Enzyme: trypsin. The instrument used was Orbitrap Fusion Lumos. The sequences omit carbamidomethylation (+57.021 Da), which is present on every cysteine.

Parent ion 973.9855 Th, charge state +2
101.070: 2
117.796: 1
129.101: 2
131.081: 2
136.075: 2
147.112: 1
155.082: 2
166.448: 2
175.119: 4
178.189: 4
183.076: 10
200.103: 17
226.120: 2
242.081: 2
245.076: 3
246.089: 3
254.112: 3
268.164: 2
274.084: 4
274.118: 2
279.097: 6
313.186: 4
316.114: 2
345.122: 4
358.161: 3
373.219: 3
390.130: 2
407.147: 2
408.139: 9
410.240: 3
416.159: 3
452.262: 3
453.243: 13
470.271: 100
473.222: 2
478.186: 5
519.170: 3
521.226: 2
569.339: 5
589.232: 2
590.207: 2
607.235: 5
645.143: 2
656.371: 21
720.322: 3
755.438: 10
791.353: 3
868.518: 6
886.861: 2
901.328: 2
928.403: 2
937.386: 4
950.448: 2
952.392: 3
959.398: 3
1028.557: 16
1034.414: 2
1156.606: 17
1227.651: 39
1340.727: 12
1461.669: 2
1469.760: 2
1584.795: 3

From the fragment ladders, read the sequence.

The precursor has m/z 973.9855 and charge 2+, which gives a neutral mass of 1945.956 Da.

Reading from the C-terminal end, the y series starts at water plus a proton (19.018):
y1 175.119: +156.101 = R
y3 373.219: +198.100 = a mass that would fit P + T
y4 470.271: +97.052 = P
y5 569.339: +99.068 = V
y6 656.371: +87.032 = S
y7 755.438: +99.067 = V
y8 868.518: +113.080 = L/I
y9 1028.557: +160.039 = C(+57.02)
y10 1156.606: +128.049 = Q
y11 1227.651: +71.045 = A
y12 1340.727: +113.076 = L/I
y13 1469.760: +129.033 = E
y14 1584.795: +115.035 = D
Remaining mass between the last y ion and MH+: 362.17 = an unresolved gap

b series from the N-terminal end, starting value H+ (1.007):
b2 200.103: +199.096 = a mass that would fit A + Q
b4 478.186: +278.083 = a mass that would fit D + Y, or M + M(+15.99)
b5 607.235: +129.049 = E
b6 720.322: +113.087 = L/I
b7 791.353: +71.031 = A

Given the precursor mass, the b ion at 200.103 and the y ion at 1584.795 break bonds that are 163.07 apart: Y

Putting the steps together: (199.096 Da)YDELAQCLVSVP(198.100 Da)R. This is not a full sequence. Read L as L or I.

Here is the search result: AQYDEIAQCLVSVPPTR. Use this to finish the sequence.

- AQ: calculated 199.096, observed 199.096
- PT: calculated 198.100, observed 198.100
The whole peptide comes to 1945.957 Da, against 1945.956 measured.

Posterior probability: 99%
Fragment ions: 101.070 (Q immonium) | 136.075 (Y immonium) | 175.119 (y1) | 183.076 (b2-NH3) | 200.103 (b2) | 245.076 (int(DE)) | 279.097 (int(YD)) | 313.186 (int(IAQ)) | 358.161 (int(DEI)) | 373.219 (y3) | 390.130 (int(YDE-H2O)) | 408.139 (int(YDE)) | 452.262 (y4-H2O) | 453.243 (y4-NH3) | 470.271 (y4) | 478.186 (b4) | 521.226 (int(YDEI)) | 569.339 (y5) | 589.232 (b5-H2O) | 590.207 (b5-NH3) | 607.235 (b5) | 656.371 (y6) | 720.322 (b6) | 755.438 (y7) | 791.353 (b7) | 868.518 (y8) | 1028.557 (y9) | 1156.606 (y10) | 1227.651 (y11) | 1340.727 (y12) | 1469.760 (y13) | 1584.795 (y14)